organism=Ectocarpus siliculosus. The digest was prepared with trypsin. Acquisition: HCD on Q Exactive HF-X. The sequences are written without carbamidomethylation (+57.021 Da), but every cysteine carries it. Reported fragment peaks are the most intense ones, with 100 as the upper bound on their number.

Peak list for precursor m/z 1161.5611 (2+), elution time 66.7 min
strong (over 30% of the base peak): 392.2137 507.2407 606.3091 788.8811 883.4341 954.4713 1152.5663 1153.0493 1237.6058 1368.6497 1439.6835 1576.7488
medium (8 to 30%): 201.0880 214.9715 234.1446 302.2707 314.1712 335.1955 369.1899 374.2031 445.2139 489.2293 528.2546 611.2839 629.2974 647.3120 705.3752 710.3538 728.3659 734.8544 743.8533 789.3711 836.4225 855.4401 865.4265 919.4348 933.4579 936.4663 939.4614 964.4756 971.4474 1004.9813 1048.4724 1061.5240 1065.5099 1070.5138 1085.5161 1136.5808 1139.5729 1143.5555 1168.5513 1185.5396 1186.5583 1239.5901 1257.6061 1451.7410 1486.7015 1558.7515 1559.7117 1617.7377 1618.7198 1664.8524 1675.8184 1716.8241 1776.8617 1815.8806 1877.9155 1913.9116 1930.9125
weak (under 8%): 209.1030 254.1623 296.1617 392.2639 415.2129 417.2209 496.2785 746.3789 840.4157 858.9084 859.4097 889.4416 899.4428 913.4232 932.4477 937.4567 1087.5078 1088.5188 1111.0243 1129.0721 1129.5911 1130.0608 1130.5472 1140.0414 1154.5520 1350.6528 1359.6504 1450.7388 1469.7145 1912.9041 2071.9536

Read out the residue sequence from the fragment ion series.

Precursor at m/z 1161.5611 and 2+, hence neutral mass 2321.108 Da.

The y-ion series, read from the C-terminus, with a start of 19.018 (water plus a proton):
y2 234.1446: +215.1268 = a gap (could be K + S, in either order)
y3 335.1955: +101.0509 = T
y4 392.2137: +57.0182 = G
y5 507.2407: +115.0270 = D
y6 606.3091: +99.0684 = V
y7 705.3752: +99.0661 = V
y8 836.4225: +131.0473 = M
y9 964.4756: +128.0531 = Q
y10 1065.5099: +101.0343 = T
y12 1237.6058: +172.0959 = a gap (could be A + T, in either order)
y13 1368.6497: +131.0439 = M
y14 1439.6835: +71.0338 = A
y15 1576.7488: +137.0653 = H
y16 1675.8184: +99.0696 = V
y17 1776.8617: +101.0433 = T
y18 1877.9155: +101.0538 = T
From the final y ion to the whole peptide (MH+): 444.20 = a gap, not read here

b series (read from the N-terminus; start 1.007, a proton):
b2 201.0880: +200.0807 = a gap (could be A + E, in either order)
b3 314.1712: +113.0832 = L/I
b4 445.2139: +131.0427 = M
b6 647.3120: +202.0981 = a mass that would fit T + T
b7 746.3789: +99.0669 = V
b8 883.4341: +137.0552 = H
b9 954.4713: +71.0372 = A
b10 1085.5161: +131.0448 = M
b11 1186.5583: +101.0422 = T
b12 1257.6061: +71.0478 = A
b14 1486.7015: +229.0954 = a gap (could be Q + T, in either order)
b15 1617.7377: +131.0362 = M
b16 1716.8241: +99.0864 = V
b17 1815.8806: +99.0565 = V
b18 1930.9125: +115.0319 = D

From these steps alone: [200.0807]LMTTVHAMTATQMVVDGT[215.1268]. Leu and Ile weigh the same, so both are written L.

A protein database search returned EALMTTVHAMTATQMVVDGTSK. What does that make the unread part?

The gap of 200.0807 is EA, calculated 200.080.
The gap of 215.1268 is SK, calculated 215.127.
Total: 2321.107 Da calculated, 2321.108 Da from the precursor.

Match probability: 0.98
Assignments: 234.1446 -> y(2) | 335.1955 -> y(3) | 392.2137 -> y(4) | 507.2407 -> y(5) | 606.3091 -> y(6) | 705.3752 -> y(7) | 836.4225 -> y(8) | 964.4756 -> y(9) | 1065.5099 -> y(10) | 1136.5808 -> y(11) | 1237.6058 -> y(12) | 1368.6497 -> y(13) | 1439.6835 -> y(14) | 1576.7488 -> y(15) | 788.8811 -> y(15)++ | 1675.8184 -> y(16) | 1776.8617 -> y(17) | 1877.9155 -> y(18) | 939.4614 -> y(18)++ | 1004.9813 -> y(19)++ | 1061.5240 -> y(20)++ | 201.0880 -> b(2) | 314.1712 -> b(3) | 445.2139 -> b(4) | 647.3120 -> b(6) | 746.3789 -> b(7) | 883.4341 -> b(8) | 954.4713 -> b(9) | 1085.5161 -> b(10) | 1186.5583 -> b(11) | 1257.6061 -> b(12) | 629.2974 -> b(12)++ | 1486.7015 -> b(14) | 743.8533 -> b(14)++ | 1617.7377 -> b(15) | 1716.8241 -> b(16) | 858.9084 -> b(16)++ | 1815.8806 -> b(17) | 1930.9125 -> b(18) | 1088.5188 -> b(21)++ | 374.2031 -> y(4)-H2O | 489.2293 -> y(5)-H2O | 1350.6528 -> y(13)-H2O | 1558.7515 -> y(15)-H2O | 1559.7117 -> y(15)-NH3 | 296.1617 -> b(3)-H2O | 528.2546 -> b(5)-H2O | 728.3659 -> b(7)-H2O | 865.4265 -> b(8)-H2O | 936.4663 -> b(9)-H2O | 1168.5513 -> b(11)-H2O | 1239.5901 -> b(12)-H2O | 734.8544 -> b(14)-H2O++ | 899.4428 -> b(17)-H2O++ | 1912.9041 -> b(18)-H2O | 1913.9116 -> b(18)-NH3 | 2071.9536 -> b(20)-NH3 | 855.4401 -> a(8) | 1152.5663 -> precursor-H2O++ | 1153.0493 -> precursor-NH3++ | 209.1030 -> internal HA | 859.4097 -> b(16)++ iso1